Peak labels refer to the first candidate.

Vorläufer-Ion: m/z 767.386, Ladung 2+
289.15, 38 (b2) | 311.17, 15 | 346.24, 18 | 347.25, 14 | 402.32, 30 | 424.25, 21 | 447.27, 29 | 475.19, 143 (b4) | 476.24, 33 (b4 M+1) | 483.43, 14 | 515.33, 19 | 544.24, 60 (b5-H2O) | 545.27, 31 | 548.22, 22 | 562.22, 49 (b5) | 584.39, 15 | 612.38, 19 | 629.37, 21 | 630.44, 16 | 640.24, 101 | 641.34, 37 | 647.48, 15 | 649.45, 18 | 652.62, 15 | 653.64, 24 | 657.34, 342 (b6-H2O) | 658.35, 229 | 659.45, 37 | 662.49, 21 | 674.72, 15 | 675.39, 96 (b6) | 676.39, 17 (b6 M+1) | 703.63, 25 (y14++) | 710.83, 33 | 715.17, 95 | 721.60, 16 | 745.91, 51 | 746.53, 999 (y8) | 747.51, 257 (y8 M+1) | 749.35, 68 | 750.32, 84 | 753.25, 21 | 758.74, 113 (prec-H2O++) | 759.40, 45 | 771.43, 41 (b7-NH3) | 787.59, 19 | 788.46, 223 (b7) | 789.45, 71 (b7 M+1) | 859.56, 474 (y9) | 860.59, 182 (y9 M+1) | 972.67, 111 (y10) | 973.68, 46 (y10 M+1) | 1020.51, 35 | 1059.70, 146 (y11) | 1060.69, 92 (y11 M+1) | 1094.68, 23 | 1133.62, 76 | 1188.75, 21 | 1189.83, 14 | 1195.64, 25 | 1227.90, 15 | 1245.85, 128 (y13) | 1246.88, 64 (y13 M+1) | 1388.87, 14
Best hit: (cam)-AC(cam)GESIIPTTTGAAK
Posterior probability: 85%
Other contenders: something else 15%
Modifications: carbamidomethylation on the N-terminus and carbamidomethylation on C2 | From protein: Glyceraldehyde-3-phosphate dehydrogenase 2 (gapB, O34425) | Residues: 200-214 | Taxon: Bacillus subtilis | Order not shown by the fragments: G3-E4, P8-K15

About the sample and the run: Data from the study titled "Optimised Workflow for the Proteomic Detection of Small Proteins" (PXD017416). The sample originates from Bacillus subtilis subsp. subtilis str. 168. Conditions of this sample: strain: 168 trp+; material: cells; extract: trypsin digest; method: LTQ Orbitrap Elite, CID. The peptides result from digestion with trypsin. The fragments were produced by CID. Fragment m/z values are accurate only to about 0.5.